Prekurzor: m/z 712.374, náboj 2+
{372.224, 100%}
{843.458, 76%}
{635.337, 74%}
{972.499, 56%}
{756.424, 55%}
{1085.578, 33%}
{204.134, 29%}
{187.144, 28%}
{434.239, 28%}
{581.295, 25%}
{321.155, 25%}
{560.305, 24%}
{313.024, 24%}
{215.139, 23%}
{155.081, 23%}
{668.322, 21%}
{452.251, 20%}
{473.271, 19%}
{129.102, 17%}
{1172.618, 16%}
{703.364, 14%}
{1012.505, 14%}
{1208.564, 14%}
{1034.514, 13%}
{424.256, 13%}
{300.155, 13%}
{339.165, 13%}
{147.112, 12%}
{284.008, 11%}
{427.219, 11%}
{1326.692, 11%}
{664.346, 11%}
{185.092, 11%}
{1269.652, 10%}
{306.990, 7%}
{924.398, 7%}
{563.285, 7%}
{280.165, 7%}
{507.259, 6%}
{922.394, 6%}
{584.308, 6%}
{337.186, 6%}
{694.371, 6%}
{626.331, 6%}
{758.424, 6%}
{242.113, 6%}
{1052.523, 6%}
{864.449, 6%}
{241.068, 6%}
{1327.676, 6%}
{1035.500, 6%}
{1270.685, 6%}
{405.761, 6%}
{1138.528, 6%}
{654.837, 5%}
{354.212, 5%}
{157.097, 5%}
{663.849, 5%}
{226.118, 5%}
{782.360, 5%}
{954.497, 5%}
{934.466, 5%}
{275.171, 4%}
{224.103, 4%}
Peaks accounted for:
* 129.102 = y1-H2O
* 147.112 = y1
* 155.081 = b2
* 157.097 = int. PS-CO
* 185.092 = int. PS
* 204.134 = y2
* 224.103 = int. GPS-H2O
* 226.118 = int. PAG
* 242.113 = int. GPS
* 275.171 = y3
* 321.155 = b4-H2O
* 339.165 = b4
* 354.212 = y4-H2O
* 372.224 = y4
* 424.256 = a5
* 427.219 = int. PSLE
* 434.239 = b5-H2O
* 452.251 = b5
* 473.271 = y5
* 560.305 = y6
* 563.285 = b6-H2O
* 581.295 = b6
* 626.331 = y13-H2O^2
* 635.337 = y13^2
* 654.837 = y14-H2O^2
* 663.849 = y14^2
* 668.322 = b7
* 703.364 = parent-H2O^2
* 756.424 = y8
* 843.458 = y9
* 864.449 = b9
* 954.497 = y10-H2O
* 972.499 = y10
* 1034.514 = b11-H2O
* 1052.523 = b11
* 1085.578 = y11
* 1172.618 = y12
* 1269.652 = y13
* 1326.692 = y14
Interpretation: PGPSLESPVSTPAGK, near certain
Elemental formula: C62H102N16O22; Calculated mass: 1422.7355 Da; Share of listed intensity explained: 77%; Bonds covered: 13 of 14; Protein: Deaminated glutathione amidase (NIT1, Q86X76); Neutral mass: 1422.733 Da; Order not fixed by the main ion series: P8-V9

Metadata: The origin of the sample is Homo sapiens. For these spectra the fragmentation method was HCD.